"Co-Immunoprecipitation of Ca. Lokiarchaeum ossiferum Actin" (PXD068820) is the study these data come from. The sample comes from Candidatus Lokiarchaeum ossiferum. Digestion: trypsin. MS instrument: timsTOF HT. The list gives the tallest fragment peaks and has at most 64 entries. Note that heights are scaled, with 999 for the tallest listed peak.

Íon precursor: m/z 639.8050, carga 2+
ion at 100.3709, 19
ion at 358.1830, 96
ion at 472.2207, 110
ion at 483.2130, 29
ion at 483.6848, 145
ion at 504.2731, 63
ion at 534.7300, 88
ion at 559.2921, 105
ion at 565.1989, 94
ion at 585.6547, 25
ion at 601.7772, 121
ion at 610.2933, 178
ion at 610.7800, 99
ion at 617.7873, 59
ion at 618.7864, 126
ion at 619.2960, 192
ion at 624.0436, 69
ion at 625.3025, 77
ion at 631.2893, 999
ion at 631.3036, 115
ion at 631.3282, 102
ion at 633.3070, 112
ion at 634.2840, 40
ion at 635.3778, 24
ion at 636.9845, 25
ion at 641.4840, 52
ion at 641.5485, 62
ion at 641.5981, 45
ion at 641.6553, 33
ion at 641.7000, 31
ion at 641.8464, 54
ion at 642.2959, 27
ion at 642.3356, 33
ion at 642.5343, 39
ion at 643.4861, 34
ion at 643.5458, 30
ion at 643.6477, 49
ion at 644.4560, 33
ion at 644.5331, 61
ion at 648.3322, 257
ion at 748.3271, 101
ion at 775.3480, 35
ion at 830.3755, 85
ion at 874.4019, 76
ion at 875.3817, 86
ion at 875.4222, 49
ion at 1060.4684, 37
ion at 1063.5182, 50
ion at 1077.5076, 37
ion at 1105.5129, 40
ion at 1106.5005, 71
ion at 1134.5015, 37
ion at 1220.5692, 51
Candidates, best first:
* RGSGGTDSGVTER | probable
Chemical formula: C48H83N19O22; Calculated monoisotopic mass: 1277.5960 Da; Share of listed intensity explained: 35%; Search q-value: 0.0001; Residues the ladder does not order: R1-G4, G5-D7, S8-G9, T11-R13
Peak annotations: 504.2731 [y4]; 648.3322 [y6]; 358.1830 [b4]; 631.2893 [b7]; 775.3480 [b9]; 874.4019 [b10]; 631.3036 [y6-NH3]